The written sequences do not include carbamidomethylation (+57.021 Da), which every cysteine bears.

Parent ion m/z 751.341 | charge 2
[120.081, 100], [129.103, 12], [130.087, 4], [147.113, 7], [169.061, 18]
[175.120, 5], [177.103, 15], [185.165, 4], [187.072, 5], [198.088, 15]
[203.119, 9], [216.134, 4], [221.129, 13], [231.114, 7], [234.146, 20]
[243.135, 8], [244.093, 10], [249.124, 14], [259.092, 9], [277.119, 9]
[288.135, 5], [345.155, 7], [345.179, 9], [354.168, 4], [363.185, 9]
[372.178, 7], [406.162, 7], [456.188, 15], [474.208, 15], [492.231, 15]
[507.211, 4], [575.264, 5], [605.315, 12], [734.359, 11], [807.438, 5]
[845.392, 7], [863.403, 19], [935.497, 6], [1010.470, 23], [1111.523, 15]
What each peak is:
- 147.113: y1+
- 234.146: y2+
- 363.185: y3+
- 492.231: y4+
- 605.315: y5+
- 734.359: y6+
- 863.403: y7+
- 1010.470: y8+
- 1111.523: y9+
- 187.072: b2+
- 244.093: b3+
- 129.103: y1-H2O+
- 130.087: y1-NH3+
- 216.134: y2-H2O+
- 345.179: y3-H2O+
- 845.392: y7-H2O+
- 169.061: b2-H2O+
- 221.129: int FT-CO
- 231.114: int FT-H2O
- 243.135: int EL
- 249.124: int FT
- 259.092: int EE
- 277.119: int FE
- 354.168: int EEL-H2O
- 372.178: int EEL
- 406.162: int FEE
- 507.211: int TFEE
- 120.081: F immonium
Sequence: EGGFTFEELEESK
Confidence: 99%
Formula: C66H96N14O26; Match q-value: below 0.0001; Source protein: Glutamate dehydrogenase (gluD, A0A0B7GUB4); Precursor neutral mass: 1500.667 Da; Order taken from the database: E1-G2

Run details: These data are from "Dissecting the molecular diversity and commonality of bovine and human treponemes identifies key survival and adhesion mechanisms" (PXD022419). Sample details: material: cell pellet. Peptides were generated by digestion with trypsin. Spectra were acquired on Q Exactive.